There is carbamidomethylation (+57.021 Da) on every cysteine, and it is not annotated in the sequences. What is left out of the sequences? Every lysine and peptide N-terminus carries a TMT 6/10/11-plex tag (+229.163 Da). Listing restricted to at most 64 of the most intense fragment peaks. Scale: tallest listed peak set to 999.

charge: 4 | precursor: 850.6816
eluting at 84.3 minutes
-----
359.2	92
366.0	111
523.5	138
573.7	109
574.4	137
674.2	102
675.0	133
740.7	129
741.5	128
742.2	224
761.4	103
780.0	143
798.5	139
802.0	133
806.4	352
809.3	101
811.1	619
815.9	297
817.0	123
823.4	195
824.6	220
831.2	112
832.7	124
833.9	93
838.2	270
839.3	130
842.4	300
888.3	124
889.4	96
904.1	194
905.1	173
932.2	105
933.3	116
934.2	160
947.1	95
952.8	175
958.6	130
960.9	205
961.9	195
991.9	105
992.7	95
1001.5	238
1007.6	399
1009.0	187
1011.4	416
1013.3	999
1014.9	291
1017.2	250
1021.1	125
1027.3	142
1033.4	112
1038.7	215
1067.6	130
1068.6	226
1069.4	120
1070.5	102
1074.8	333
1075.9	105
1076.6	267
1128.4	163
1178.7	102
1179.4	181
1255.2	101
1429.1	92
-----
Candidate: QTAEESGITNSASSTLLSEYNVTNNSIALR
Assignment confidence: strong, 90%
Intensity explained: 6%; Bonds covered: 5 of 29; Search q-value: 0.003; Order not shown by the fragments: Q1-A12, S13-L16, L17-E19, Y20-V22, T23-I27, A28-R30
Annotated peaks: 359.2 y3; 888.3 y8; 904.1 b16(2+); 991.9 y18(2+); 1068.6 b19(2+)

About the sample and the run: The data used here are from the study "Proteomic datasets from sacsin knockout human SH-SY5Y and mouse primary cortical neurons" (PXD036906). The sample was obtained from Mus musculus. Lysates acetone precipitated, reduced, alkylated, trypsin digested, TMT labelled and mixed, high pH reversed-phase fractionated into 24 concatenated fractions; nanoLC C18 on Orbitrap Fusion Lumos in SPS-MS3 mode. Protein cleavage by trypsin. The fragmentation method was CID. MS2 resolution: low (0.5 m/z tolerance).